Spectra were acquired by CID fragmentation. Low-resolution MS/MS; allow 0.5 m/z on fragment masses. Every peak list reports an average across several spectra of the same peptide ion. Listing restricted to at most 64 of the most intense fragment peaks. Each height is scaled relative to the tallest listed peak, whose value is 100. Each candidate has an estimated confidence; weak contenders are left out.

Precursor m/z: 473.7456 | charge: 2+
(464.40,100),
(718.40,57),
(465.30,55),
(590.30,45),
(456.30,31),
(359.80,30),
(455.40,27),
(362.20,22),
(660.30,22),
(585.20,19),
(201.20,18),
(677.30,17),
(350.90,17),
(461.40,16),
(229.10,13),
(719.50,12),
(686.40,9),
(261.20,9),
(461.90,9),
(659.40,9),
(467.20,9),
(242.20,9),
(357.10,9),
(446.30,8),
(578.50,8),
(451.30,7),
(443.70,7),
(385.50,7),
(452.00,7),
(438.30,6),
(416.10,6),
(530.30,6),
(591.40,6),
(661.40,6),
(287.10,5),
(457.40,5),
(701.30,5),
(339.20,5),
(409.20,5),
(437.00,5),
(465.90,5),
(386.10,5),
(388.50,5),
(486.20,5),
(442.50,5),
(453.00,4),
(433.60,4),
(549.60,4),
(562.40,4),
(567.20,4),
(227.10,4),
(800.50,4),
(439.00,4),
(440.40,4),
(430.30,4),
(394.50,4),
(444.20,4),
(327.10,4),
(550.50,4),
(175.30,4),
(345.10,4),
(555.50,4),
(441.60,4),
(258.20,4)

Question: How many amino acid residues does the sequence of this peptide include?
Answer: The peptide has 8 residues.

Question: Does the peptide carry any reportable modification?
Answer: Negative.

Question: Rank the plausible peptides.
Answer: DLQEVTNK
Assignment confidence: very high

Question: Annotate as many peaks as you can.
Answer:
- y2, 261.20
- y3, 362.20
- y4, 461.40
- y5, 590.30
- y6, 718.40
- y6²⁺, 359.80
- b2, 229.10
- b3, 357.10
- b4, 486.20
- b5, 585.20
- b6, 686.40
- b7, 800.50
- y4-NH3, 444.20
- y6-NH3, 701.30
- y6-H2O²⁺, 350.90
- b3-H2O, 339.20
- b5-H2O, 567.20
- a2, 201.20
- precursor-H2O²⁺, 464.40
- y5 13C, 591.40
- y6 13C, 719.50

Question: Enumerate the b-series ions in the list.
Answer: b2, b3, b4, b5, b6 and b7.

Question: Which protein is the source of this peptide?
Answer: Uncharacterized methyltransferase C1347.09 (SPBC1347.09, O94628), residues 165 to 172.